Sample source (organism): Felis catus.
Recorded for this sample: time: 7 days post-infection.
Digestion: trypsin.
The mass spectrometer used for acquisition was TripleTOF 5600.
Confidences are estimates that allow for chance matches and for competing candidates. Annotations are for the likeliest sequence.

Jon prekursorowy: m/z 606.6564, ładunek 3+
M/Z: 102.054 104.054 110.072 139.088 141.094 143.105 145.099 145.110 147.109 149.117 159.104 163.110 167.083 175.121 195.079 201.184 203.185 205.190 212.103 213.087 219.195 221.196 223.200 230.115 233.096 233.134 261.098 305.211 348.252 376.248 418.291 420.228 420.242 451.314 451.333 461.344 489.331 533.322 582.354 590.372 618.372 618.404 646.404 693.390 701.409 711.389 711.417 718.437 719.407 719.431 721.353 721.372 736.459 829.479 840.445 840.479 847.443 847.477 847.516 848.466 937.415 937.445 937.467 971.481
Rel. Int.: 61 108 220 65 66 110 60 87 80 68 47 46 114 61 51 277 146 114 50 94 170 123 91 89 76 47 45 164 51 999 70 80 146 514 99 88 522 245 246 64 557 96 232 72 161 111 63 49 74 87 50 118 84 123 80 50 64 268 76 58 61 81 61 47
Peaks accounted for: {"451.314": "y1 +K(+304.21)", "582.354": "y2 +M", "711.389": "y3 +E", "840.445": "y4 +E", "971.481": "y5 +M", "376.248": "b1 +(+304.21)-A", "489.331": "b2 +L", "618.372": "b3 +E", "719.431": "b4 +T", "847.477": "b5 +Q", "693.390": "y3-18", "701.409": "b4-18", "829.479": "b5-18", "348.252": "a1", "461.344": "a2", "590.372": "a3", "102.054": "E immonium", "104.054": "M immonium", "305.211": "whole tag"}
Possible sequences: {"(+304.21)-ALETQMEEMK(+304.21)": "99%"}
PTMs: an iTRAQ 8-plex tag on the N-terminus and an iTRAQ 8-plex tag on K10
Elemental formula: C63[13C]14H132N18[15N]2O25S2
Monoisotopic mass: 1816.9524 Da
Share of listed intensity explained: 50%
Cleavages seen: 9 of 9
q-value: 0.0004
Measured neutral mass: 1816.947 Da
Residues whose order the peaks leave open: none